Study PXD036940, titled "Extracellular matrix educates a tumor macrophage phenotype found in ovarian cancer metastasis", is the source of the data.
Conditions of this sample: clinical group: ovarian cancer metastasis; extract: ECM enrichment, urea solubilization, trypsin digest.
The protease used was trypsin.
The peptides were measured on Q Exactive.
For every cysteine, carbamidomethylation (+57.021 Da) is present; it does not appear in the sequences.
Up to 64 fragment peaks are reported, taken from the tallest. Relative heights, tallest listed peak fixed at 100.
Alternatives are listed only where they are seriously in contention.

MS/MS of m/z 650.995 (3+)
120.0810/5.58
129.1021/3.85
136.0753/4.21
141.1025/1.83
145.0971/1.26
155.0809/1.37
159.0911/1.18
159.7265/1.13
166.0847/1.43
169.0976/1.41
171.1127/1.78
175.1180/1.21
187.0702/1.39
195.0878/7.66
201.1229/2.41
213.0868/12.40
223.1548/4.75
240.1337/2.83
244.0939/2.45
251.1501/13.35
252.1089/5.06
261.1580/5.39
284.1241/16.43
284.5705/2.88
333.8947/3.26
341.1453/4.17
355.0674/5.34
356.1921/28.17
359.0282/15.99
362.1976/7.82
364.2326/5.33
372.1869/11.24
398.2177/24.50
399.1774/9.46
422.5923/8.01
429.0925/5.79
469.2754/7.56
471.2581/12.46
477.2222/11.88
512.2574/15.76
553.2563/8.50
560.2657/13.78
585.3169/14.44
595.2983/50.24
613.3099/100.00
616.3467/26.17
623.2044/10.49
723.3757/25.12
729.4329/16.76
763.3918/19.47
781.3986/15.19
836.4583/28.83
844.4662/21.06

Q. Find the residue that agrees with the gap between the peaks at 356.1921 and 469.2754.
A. The gap comes to 113.0833. The residue that fits is leucine or isoleucine (L/I), residue mass 113.0841.

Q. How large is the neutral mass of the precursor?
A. By the relation M = (m/z − 1.00728) × 3, M is 1949.963 Da.

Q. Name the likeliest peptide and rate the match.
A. GHGFITPADGGPDIFLHIS (confident)

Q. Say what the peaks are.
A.
  120.08 imm(F)
  141.10 int(PA-CO)
  155.08 int(GP)
  169.10 int(PA)
  187.07 int(AD)
  195.09 b(2)
  201.12 y(2)-H2O
  213.09 int(PD)
  223.15 int(LH-CO)
  244.09 int(ADG)
  251.15 int(LH)
  252.11 b(3)
  261.16 int(FI)
  284.12 int(PAD)
  341.15 int(PADG)
  356.19 y(3)
  364.23 int(LHI)
  398.22 int(FLH)
  399.18 b(4)
  469.28 y(4)
  471.26 y(8)^2
  477.22 b(10)^2
  512.26 b(5)
  585.32 a(6)
  595.30 b(6)-H2O
  613.31 b(6)
  616.35 y(5)
  729.43 y(6)
  763.39 b(8)-H2O
  781.40 b(8)

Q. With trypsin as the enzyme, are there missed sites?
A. It has none.

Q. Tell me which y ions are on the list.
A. y3, y4, y5, y6 and y8.